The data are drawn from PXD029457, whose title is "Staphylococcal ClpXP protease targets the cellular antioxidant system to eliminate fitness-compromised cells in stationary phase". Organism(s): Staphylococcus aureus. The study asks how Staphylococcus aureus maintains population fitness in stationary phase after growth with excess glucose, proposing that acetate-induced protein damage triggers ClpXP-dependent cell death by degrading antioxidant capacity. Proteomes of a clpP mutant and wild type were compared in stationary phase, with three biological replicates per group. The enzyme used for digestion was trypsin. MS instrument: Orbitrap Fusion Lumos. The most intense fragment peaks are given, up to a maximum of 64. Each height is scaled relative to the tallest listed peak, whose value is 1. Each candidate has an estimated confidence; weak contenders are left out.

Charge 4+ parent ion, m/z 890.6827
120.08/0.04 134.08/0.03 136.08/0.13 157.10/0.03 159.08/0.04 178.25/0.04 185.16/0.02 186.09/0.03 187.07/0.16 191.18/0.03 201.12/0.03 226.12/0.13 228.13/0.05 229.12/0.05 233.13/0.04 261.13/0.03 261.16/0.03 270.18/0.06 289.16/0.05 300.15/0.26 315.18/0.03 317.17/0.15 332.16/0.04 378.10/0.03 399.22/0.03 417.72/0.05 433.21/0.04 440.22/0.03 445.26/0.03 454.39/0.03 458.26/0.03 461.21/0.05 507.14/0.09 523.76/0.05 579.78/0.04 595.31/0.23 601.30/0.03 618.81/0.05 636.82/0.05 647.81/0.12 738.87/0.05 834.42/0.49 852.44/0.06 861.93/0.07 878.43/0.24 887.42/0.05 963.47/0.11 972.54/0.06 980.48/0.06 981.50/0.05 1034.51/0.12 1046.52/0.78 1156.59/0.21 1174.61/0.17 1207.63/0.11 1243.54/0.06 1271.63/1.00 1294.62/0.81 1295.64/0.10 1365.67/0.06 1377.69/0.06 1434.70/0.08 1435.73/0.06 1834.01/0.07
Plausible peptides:
* DALVEALASEHLQGYAGDVWYPQPAPADHPWR	probable
Chemical formula: C163H231N43O48 | Precursor error: +1.7 ppm | Bonds covered: 11 of 31 | Neutral mass: 3558.702 Da
Interpreted peaks:
458.26,y3
595.31,y4
261.13,y6(3+)
878.43,y7
1046.52,y9
523.76,y9(2+)
1271.63,y11
187.07,b2
300.15,b3
399.22,b4
1377.69,b13
1434.70,b14
1156.59,y10-H2O
852.44,b9-H2O
981.50,b10-H2O
159.08,a2
186.09,int QG
201.12,int VE-CO
226.12,int PQ
229.12,int VE
136.08,imm Y